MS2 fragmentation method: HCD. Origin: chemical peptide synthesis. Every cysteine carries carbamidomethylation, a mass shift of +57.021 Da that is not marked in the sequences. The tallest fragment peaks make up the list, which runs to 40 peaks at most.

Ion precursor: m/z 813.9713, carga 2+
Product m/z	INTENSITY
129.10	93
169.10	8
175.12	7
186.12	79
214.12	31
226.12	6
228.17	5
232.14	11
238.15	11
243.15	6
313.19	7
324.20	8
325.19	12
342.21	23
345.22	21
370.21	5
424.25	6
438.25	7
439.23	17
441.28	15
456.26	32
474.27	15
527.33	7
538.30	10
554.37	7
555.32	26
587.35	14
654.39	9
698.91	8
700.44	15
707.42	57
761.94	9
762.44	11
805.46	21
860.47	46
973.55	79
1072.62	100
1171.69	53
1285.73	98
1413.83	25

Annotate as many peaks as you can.
175.12  y1
186.12  a2
214.12  b2
228.17  int VK
232.14  y2
243.15  int KN
313.19  int NVV
324.20  b3-H2O
325.19  b3-NH3
342.21  b3
345.22  y3
438.25  b4-H2O
439.23  b4-NH3
441.28  int VKNV
456.26  b4
474.27  y4
527.33  a5
538.30  b5-NH3
555.32  b5
587.35  y5
654.39  b6
698.91  y12-NH3^2+
700.44  y6
707.42  y12^2+
805.46  precursor-NH3^2+
860.47  y7
973.55  y8
1072.62  y9
1171.69  y10
1285.73  y11
1413.83  y12

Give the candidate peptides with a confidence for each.
NVKNVVLCLLELGR
Estimated confidence: very strong